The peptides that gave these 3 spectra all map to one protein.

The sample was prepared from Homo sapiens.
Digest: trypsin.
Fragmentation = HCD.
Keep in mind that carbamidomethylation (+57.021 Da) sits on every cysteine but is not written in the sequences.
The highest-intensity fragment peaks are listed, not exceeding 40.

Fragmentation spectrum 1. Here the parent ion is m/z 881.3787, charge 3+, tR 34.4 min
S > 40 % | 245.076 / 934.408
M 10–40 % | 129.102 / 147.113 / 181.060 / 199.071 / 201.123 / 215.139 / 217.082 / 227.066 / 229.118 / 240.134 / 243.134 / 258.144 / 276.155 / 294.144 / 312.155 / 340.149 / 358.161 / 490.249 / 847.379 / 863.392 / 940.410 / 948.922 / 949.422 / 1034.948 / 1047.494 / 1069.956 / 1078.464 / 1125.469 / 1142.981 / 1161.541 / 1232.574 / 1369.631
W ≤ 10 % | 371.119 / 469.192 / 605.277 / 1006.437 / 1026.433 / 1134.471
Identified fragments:
147.11	y1 +K
276.16	y2 +E
490.25	y4 +DV
605.28	y5 +D
847.38	y7 +NQ
934.41	y8 +S
1047.49	y9 +L
1161.54	y10 +N
1232.57	y11 +A
1369.63	y12 +H
863.39	y15²⁺ +NNQ
948.92	y17²⁺ +GN
1006.44	y18²⁺ +D
1034.95	y19²⁺ +G
1078.46	y20²⁺ +S
1142.98	y21²⁺ +E
245.08	b2 +ED
358.16	b3 +L
129.10	y1-H2O
258.14	y2-H2O
940.41	y17-NH3²⁺
1026.43	y19-NH3²⁺
1069.96	y20-NH3²⁺
227.07	b2-H2O
340.15	b3-H2O
469.19	b4-H2O
217.08	a2
201.12	LS internal
215.14	LE-CO internal
229.12	DL internal
243.13	LE internal
949.42	y17²⁺ isotope
Peptide call: EDLESGDGNNNQHANLSNQDDVEK
Match probability: 0.99

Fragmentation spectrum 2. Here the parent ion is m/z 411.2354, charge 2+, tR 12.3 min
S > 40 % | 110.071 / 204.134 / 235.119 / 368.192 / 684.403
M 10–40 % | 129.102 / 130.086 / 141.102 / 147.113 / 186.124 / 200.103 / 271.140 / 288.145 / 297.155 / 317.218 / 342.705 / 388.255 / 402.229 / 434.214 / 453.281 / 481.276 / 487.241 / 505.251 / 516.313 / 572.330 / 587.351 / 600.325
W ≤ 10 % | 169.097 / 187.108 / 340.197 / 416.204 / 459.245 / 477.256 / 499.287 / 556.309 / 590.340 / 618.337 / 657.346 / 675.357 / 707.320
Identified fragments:
147.11	y1 +K
204.13	y2 +G
317.22	y3 +L
388.26	y4 +A
516.31	y5 +Q
587.35	y6 +A
684.40	y7 +P
342.71	y7²⁺
235.12	b2 +HP
434.21	b4 +AQ
505.25	b5 +A
618.34	b6 +L
675.36	b7 +G
129.10	y1-H2O
130.09	y1-NH3
186.12	y2-H2O
187.11	y2-NH3
499.29	y5-NH3
288.15	b3-H2O
416.20	b4-H2O
487.24	b5-H2O
600.33	b6-H2O
657.35	b7-H2O
477.26	a5
590.34	a6
402.23	precursor-H2O²⁺
141.10	PA-CO internal
169.10	PA internal
200.10	AQ internal
271.14	AQA internal
297.16	PAQ internal
368.19	PAQA internal
481.28	PAQAL internal
110.07	imm. H
Peptide call: HPAQALGK
Match probability: 0.99

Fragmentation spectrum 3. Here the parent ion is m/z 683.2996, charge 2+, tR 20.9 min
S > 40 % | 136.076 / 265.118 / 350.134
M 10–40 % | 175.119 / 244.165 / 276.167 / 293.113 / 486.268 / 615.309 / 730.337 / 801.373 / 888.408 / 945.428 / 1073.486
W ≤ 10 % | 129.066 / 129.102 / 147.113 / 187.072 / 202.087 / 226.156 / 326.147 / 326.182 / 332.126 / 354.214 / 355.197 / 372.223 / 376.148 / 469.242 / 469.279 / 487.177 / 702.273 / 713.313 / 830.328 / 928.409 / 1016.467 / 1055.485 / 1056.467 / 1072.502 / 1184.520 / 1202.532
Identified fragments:
147.11	y1 +K
244.17	y2 +P
372.22	y3 +Q
486.27	y4 +N
615.31	y5 +E
730.34	y6 +N(deam)
801.37	y7 +A
888.41	y8 +S
945.43	y9 +G
1016.47	y10 +A
1073.49	y11 +G
1202.53	y12 +E
293.11	b2 +YE
350.13	b3 +G
129.10	y1-H2O
226.16	y2-H2O
354.21	y3-H2O
355.20	y3-NH3
469.24	y4-NH3
713.31	y6-NH3
928.41	y9-NH3
1055.49	y11-H2O
1056.47	y11-NH3
1184.52	y12-H2O
332.13	b3-H2O
265.12	a2
129.07	GA internal
187.07	EG internal
487.18	N(deam)ENQ internal
136.08	imm. Y
Peptide call: YEGAGSAN(deam)ENQPK
Match probability: 0.99

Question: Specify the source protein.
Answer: Acrosomal protein KIAA1210 (KIAA1210, Q9ULL0).